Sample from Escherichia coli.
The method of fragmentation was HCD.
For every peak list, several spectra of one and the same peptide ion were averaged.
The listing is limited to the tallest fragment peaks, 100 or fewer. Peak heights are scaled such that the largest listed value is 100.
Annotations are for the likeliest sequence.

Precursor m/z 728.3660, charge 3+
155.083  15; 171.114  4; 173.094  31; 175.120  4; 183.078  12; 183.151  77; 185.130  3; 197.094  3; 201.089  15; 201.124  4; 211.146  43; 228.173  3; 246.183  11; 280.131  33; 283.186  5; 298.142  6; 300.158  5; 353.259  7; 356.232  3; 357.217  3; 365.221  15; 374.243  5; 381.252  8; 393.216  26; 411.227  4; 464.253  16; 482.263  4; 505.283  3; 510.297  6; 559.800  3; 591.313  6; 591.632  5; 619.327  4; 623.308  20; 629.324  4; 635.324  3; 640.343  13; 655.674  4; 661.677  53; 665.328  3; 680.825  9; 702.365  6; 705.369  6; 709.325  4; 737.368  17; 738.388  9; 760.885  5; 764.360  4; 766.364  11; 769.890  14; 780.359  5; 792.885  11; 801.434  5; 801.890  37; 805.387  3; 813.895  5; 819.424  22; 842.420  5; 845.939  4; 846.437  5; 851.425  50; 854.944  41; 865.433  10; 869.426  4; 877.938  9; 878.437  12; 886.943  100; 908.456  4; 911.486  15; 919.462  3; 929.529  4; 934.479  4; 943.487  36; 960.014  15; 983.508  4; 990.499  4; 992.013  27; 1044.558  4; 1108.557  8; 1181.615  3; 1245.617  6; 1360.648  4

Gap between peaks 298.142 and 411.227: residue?
Gap 113.085: leucine or isoleucine (L/I), residue mass 113.084.

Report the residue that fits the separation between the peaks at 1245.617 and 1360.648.
A gap of 115.031 fits aspartate (D), residue mass 115.027.

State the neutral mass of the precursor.
Result 2182.076 Da; calc: (m/z − 1.00728) × 3.

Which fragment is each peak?
246.183 → y2 +VK
374.243 → y3 +Q
505.283 → y4 +M
619.327 → y5 +N
766.364 → y6 +M[Oxidation]
865.433 → y7 +V
1108.557 → y9 +DK
1245.617 → y10 +H
623.308 → y10(2+)
1360.648 → y11 +D
680.825 → y11(2+)
737.368 → y12(2+) +L
801.890 → y13(2+) +E
851.425 → y14(2+) +V
886.943 → y15(2+) +A
943.487 → y16(2+) +L
629.324 → y16(3+)
992.013 → y17(2+) +P
661.677 → y17(3+)
201.089 → b2 +EA
298.142 → b3 +P
411.227 → b4 +L
482.263 → b5 +A
228.173 → y2-H2O
356.232 → y3-H2O
357.217 → y3-NH3
702.365 → y6-CH4SO
801.434 → y7-CH4SO
929.529 → y8-CH4SO
1044.558 → y9-CH4SO
1181.615 → y10-CH4SO
591.313 → y10-CH4SO(2+)
705.369 → y12-CH4SO(2+)
769.890 → y13-CH4SO(2+)
792.885 → y13-H2O(2+)
819.424 → y14-CH4SO(2+)
842.420 → y14-H2O(2+)
854.944 → y15-CH4SO(2+)
877.938 → y15-H2O(2+)
878.437 → y15-NH3(2+)
911.486 → y16-CH4SO(2+)
934.479 → y16-H2O(2+)
960.014 → y17-CH4SO(2+)
983.508 → y17-NH3(2+)
183.078 → b2-H2O
280.131 → b3-H2O
393.216 → b4-H2O
464.253 → b5-H2O
173.094 → a2
171.114 → internal AV
183.151 → internal PL-CO
185.130 → internal LA
211.146 → internal PL
300.158 → internal AVE
381.252 → internal PLAV
510.297 → internal PLAVE

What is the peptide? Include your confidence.
1) EAPLAVELDHDKVM[Oxidation]NMQVK 98%